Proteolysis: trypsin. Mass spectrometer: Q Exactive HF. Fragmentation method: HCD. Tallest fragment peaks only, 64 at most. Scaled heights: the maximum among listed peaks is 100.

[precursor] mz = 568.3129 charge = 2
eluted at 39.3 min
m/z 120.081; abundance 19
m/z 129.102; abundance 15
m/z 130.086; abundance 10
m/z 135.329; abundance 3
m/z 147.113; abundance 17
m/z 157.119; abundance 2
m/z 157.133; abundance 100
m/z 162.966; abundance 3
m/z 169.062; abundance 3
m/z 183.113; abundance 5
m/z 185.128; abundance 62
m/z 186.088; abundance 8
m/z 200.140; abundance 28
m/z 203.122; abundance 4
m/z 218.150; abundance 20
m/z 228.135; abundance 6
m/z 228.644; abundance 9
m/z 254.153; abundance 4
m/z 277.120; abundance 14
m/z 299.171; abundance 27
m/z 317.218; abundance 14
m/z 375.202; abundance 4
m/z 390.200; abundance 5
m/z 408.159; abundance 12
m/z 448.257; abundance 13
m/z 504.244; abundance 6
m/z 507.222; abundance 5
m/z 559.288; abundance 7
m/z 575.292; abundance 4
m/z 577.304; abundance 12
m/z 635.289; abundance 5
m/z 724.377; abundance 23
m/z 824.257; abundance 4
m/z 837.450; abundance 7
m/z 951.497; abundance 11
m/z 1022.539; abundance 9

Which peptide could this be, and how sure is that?
IANLFEMVAK
ID confidence: 0.99

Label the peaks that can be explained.
157.133 a2
185.128 b2
200.140 y2-H2O
299.171 b3
724.377 y6
218.150 y2
120.081 immonium F
147.113 y1
129.102 y1-H2O
277.120 internal FE
317.218 y3
448.257 y4
577.304 y5
408.159 internal FEM
951.497 y8
130.086 y1-NH3
1022.539 y9
186.088 internal AN
837.450 y7
559.288 y5-H2O
504.244 internal NLFE
228.135 internal NL
390.200 internal LFE
375.202 internal NLF

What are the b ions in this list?
b2 and b3.

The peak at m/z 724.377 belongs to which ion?
m/z 724.377 is identified as y6, representing the last 6 residues (FEMVAK), charge 1+.

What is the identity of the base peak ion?
m/z: 157.133 | Ion: a2 | Description: the first 2 residues (IA), charge 1+, minus CO

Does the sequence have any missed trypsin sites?
It has none.